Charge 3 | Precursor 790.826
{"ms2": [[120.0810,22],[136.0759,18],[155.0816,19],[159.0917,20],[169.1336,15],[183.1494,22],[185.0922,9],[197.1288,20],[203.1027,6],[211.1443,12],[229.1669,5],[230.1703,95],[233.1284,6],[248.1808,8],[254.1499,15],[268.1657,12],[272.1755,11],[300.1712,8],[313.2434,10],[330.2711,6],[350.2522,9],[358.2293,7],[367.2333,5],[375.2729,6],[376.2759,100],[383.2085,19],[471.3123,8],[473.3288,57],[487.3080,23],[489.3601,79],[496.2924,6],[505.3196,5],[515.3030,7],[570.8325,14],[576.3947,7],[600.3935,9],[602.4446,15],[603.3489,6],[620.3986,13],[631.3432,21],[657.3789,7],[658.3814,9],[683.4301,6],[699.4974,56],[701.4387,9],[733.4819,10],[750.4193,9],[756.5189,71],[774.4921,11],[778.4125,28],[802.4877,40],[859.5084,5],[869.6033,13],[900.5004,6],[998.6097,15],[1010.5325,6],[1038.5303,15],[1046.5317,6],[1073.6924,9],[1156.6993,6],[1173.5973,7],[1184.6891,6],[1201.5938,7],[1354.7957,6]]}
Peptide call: TTIEK[TMT6plex]PVWLGFLGPIIK[TMT6plex] (prob. 99%)
Mods: a TMT 6/10/11-plex tag on K5 and a TMT 6/10/11-plex tag on K17; Calculated mass: 2369.4492 Da; Share of listed intensity explained: 70%; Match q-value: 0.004; From protein: Ceruloplasmin (CP, P00450); Location: 82-98; Neutral mass: 2369.456 Da
Interpreted peaks: 120.0810 (immonium F); 155.0816 (int GP); 159.0917 (immonium W); 169.1336 (int PV-CO); 183.1494 (int PI-CO); 185.0922 (b2-H2O+); 197.1288 (int PV); 203.1027 (b2+); 211.1443 (int PI); 230.1703 (whole tag); 268.1657 (int LGP); 272.1755 (int WL-CO); 300.1712 (int WL); 350.2522 (y4++); 376.2759 (y1+); 383.2085 (int PVW); 487.3080 (int EK[TMT6plex]); 489.3601 (y2+); 496.2924 (int PVWL); 600.3935 (int IEK[TMT6plex]); 602.4446 (y3+); 683.4301 (int EK[TMT6plex]PV); 699.4974 (y4+); 701.4387 (int TIEK[TMT6plex]); 756.5189 (y5+); 774.4921 (a5+); 802.4877 (b5+); 869.6033 (y6+); 998.6097 (b7+); 1073.6924 (y8+); 1156.6993 (a8+); 1184.6891 (b8+); 1354.7957 (b10+)

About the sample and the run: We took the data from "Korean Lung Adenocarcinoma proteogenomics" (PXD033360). organism=Homo sapiens. Digestion enzyme: trypsin. Peptides were fragmented with HCD and the spectra were recorded on Q Exactive.